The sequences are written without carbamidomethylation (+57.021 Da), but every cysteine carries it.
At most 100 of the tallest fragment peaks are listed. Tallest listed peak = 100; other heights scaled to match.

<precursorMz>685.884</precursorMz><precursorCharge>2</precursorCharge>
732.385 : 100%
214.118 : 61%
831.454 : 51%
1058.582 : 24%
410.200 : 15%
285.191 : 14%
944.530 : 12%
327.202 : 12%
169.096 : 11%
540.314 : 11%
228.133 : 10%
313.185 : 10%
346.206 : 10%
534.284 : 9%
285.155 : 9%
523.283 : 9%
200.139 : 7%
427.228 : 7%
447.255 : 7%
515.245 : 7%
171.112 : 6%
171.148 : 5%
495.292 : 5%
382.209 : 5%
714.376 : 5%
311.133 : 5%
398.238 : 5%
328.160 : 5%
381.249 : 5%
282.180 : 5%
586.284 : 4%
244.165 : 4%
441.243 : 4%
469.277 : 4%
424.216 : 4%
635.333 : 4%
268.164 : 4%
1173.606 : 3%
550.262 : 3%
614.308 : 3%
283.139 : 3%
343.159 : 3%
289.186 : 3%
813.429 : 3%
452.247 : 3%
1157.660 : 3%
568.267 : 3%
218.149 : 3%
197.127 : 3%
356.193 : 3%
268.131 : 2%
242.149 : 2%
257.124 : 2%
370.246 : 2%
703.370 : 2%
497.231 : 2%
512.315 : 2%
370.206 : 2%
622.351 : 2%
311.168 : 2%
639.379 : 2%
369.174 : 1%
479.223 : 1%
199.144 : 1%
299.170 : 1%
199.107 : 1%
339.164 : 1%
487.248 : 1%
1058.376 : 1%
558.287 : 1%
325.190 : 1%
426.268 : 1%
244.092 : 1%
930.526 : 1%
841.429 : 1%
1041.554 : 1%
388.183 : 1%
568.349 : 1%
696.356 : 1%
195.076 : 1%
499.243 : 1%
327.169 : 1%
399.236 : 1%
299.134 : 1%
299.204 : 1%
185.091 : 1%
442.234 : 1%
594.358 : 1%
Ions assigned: 218.15 is y2 | 289.19 is y3 | 346.21 is y4 | 447.26 is y5 | 534.28 is y6 | 635.33 is y7 | 732.39 is y8 | 831.45 is y9 | 944.53 is y10 | 1058.58 is y11 | 214.12 is b3 | 313.19 is b4 | 427.23 is b5 | 540.31 is b6 | 639.38 is b7 | 200.14 is y2-H2O | 714.38 is y8-H2O | 1041.55 is y11-NH3 | 410.20 is b5-NH3 | 523.28 is b6-NH3 | 622.35 is b7-NH3 | 285.19 is a4 | 399.24 is a5 | 512.32 is a6 | 171.11 is int AV | 197.13 is int VP | 199.11 is int PT | 228.13 is int NI | 242.15 is int AAV | 285.16 is int AVN | 327.20 is int VNI | 356.19 is int AAVN | 398.24 is int AVNI | 426.27 is int VNIV | 515.25 is int PTSTGA
Sequences that fit:
1) AAAVNIVPTSTGAAK, 99%
Bonds covered: 11 of 14 | Measured neutral mass: 1369.753 Da

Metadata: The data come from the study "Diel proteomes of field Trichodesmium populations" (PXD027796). Experimental condition: organism: Trichodesmium; material: colonies of mixed morphology; setting: open ocean surface, subtropical Atlantic; extract: SDS protein extract, tryptic digest. Enzyme: trypsin. Measured on Q Exactive HF.